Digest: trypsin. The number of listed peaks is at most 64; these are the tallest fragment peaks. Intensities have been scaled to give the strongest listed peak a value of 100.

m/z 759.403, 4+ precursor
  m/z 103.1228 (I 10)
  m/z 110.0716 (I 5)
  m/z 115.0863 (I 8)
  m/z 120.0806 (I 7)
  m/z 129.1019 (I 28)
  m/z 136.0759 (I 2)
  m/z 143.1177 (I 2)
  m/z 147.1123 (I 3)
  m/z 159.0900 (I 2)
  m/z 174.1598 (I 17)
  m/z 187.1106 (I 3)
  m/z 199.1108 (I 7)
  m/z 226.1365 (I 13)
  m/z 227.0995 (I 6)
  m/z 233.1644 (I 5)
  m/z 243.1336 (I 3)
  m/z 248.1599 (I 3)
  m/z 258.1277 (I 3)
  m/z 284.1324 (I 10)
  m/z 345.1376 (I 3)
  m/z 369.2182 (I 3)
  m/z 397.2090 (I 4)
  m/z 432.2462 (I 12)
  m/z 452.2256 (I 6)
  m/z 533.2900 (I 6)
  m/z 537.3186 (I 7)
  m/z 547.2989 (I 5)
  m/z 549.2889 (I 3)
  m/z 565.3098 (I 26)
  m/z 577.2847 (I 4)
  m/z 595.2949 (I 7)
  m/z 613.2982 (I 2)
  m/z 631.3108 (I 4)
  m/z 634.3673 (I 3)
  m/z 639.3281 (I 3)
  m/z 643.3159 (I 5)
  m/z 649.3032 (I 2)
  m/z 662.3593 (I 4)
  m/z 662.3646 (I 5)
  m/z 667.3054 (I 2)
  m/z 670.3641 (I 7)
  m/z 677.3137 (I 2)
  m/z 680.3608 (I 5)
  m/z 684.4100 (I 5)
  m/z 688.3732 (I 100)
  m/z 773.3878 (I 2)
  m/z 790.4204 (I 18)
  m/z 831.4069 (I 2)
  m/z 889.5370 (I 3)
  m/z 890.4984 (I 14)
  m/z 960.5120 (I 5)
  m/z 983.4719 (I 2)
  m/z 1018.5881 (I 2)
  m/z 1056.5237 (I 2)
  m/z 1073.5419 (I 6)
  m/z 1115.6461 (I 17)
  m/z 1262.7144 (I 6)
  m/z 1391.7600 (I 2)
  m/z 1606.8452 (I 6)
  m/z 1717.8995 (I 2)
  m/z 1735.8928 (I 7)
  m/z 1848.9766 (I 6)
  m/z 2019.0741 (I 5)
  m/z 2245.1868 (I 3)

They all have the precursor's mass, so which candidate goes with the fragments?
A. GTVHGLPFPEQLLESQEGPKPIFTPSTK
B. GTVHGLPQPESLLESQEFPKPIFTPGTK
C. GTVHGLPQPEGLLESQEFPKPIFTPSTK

Answer: C (GTVHGLPQPEGLLESQEFPKPIFTPSTK).

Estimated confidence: 0.99
Fragment assignments: 110.0716 imm. H, 120.0806 imm. F, 129.1019 y1-H2O, 147.1123 y1, 248.1599 y2, 345.1376 int. ESQ, 397.2090 int. PEGL, 432.2462 y4, 452.2256 b5, 533.2900 y5, 537.3186 a6, 547.2989 b6-H2O, 565.3098 b6, 634.3673 a7, 662.3593 y6-H2O, 662.3646 b7, 680.3608 y6, 684.4100 int. PKPIFT, 773.3878 b8-NH3, 790.4204 b8, 890.4984 y8, 1018.5881 y9, 1056.5237 b11-NH3, 1073.5419 b11, 1115.6461 y10, 1262.7144 y11, 1391.7600 y12, 1606.8452 y14, 1717.8995 y15-H2O, 1735.8928 y15, 1848.9766 y16, 2019.0741 y18, 2245.1868 y20